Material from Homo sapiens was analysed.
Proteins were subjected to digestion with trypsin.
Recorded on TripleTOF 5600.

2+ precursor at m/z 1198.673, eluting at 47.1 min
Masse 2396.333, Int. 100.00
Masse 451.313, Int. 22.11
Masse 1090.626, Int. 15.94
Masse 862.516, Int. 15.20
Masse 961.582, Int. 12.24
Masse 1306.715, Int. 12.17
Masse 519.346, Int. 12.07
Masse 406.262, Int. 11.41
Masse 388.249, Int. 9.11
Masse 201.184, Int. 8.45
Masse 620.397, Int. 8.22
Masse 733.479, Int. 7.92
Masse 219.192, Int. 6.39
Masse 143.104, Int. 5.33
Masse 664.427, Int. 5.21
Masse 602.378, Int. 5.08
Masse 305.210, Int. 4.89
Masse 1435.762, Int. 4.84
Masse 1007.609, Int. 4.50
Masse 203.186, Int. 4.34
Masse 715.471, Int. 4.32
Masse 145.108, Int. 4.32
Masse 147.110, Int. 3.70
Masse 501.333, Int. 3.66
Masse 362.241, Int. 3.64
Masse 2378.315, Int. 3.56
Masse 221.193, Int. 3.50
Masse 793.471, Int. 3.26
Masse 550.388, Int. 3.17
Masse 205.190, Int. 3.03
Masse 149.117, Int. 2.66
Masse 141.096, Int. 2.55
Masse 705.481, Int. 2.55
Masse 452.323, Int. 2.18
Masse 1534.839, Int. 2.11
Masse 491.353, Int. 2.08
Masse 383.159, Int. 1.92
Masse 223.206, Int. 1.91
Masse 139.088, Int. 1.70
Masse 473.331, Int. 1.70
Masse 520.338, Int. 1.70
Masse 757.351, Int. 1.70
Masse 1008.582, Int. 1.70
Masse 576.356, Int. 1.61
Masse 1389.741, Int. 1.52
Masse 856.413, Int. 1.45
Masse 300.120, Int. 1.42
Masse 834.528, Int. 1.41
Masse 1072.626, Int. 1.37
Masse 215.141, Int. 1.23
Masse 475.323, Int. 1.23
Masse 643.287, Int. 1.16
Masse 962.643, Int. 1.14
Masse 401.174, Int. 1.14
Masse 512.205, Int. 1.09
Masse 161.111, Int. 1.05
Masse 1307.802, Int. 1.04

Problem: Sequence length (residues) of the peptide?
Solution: The peptide has 16 residues.

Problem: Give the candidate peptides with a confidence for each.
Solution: (itraq8)-TITLEVEPSDTIENVK(itraq8)
Confidence: confident, 99%
Other contenders: n/a

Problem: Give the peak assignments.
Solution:
- 215.141: internal IT
- 300.120: internal PSD
- 406.262: b1
- 451.313: y1
- 491.353: a2
- 501.333: b2-H2O
- 519.346: b2
- 550.388: y2
- 602.378: b3-H2O
- 620.397: b3
- 664.427: y3
- 705.481: a4
- 715.471: b4-H2O
- 733.479: b4
- 793.471: y4
- 834.528: a5
- 862.516: b5
- 961.582: b6
- 1007.609: y6
- 1072.626: b7-H2O
- 1090.626: b7
- 1306.715: y9
- 1389.741: b10
- 1435.762: y10
- 1534.839: y11
- 2396.333: precursor

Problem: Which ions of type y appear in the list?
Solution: y1, y2, y3, y4, y6, y9, y10 and y11.

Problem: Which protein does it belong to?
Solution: Ubiquitin-ribosomal protein eL40 fusion protein (UBA52, P62987), residues 12 to 27 (not unique: other genes encoding it, 3).